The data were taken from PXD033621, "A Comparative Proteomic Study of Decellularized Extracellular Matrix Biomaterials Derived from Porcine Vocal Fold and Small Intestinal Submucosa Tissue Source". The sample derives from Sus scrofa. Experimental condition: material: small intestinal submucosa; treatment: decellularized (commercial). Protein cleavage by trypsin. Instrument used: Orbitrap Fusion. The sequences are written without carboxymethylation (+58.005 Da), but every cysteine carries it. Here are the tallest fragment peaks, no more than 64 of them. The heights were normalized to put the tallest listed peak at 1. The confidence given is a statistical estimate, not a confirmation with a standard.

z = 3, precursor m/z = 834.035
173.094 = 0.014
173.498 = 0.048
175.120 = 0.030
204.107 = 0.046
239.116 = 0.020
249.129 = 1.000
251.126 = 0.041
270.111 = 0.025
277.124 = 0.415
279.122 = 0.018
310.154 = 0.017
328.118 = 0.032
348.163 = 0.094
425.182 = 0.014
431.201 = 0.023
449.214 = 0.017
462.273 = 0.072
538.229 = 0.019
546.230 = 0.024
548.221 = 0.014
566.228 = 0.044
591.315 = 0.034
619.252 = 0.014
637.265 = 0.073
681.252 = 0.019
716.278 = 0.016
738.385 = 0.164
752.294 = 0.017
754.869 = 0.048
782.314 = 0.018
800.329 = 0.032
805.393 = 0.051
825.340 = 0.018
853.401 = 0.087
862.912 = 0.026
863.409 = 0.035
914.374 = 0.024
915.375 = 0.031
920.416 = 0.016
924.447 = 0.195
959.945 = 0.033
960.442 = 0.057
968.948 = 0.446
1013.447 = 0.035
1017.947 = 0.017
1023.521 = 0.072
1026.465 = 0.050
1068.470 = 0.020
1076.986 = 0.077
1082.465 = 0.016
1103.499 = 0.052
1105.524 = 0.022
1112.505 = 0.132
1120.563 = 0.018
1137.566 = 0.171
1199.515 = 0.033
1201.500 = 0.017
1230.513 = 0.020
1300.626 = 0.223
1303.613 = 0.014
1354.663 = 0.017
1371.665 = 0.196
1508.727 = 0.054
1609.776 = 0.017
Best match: not identified
Precursor neutral mass: 2499.083 Da